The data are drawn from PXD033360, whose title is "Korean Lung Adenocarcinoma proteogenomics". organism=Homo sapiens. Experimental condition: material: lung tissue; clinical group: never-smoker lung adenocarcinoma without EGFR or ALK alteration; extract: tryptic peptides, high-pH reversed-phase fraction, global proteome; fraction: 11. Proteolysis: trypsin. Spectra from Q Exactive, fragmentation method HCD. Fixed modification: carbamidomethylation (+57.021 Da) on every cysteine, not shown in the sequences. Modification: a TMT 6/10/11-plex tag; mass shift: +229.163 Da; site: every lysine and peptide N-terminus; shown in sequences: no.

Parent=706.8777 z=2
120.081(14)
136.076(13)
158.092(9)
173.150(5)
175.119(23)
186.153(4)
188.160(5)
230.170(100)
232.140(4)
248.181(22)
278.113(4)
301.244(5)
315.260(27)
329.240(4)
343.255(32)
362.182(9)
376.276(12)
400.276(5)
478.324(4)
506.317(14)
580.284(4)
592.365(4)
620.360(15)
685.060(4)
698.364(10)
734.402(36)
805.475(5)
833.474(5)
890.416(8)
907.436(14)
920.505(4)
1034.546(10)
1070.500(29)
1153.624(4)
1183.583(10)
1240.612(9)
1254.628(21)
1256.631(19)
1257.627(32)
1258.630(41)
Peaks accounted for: 175.119 -> y1+; 232.140 -> y2+; 580.284 -> y5+; 907.436 -> y8+; 1070.500 -> y9+; 343.255 -> b1+; 506.317 -> b2+; 620.360 -> b3+; 734.402 -> b4+; 833.474 -> b5+; 920.505 -> b6+; 1034.546 -> b7+; 158.092 -> y1-NH3+; 362.182 -> y3-NH3+; 890.416 -> y8-NH3+; 315.260 -> a1+; 478.324 -> a2+; 592.365 -> a3+; 805.475 -> a5+; 698.364 -> p-NH3++; 278.113 -> int. YN; 120.081 -> Imm-F; 136.076 -> Imm-Y; 230.170 -> cleaved tag
Candidate: LYNNVSNFGR 0.99
Modified residues: only the fixed ones
Formula: C60[13C]4H98N17[15N]O18
Mass error: -0.2 ppm
Share of listed intensity explained: 66%
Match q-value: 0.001
Protein match: Clathrin heavy chain 1 (CLTC, Q00610)
Position in protein: 1217-1226
Taxon: Homo sapiens
Neutral mass: 1411.741 Da
Peptide ends: one end was not made by the enzyme
Order not fixed by the main ion series: none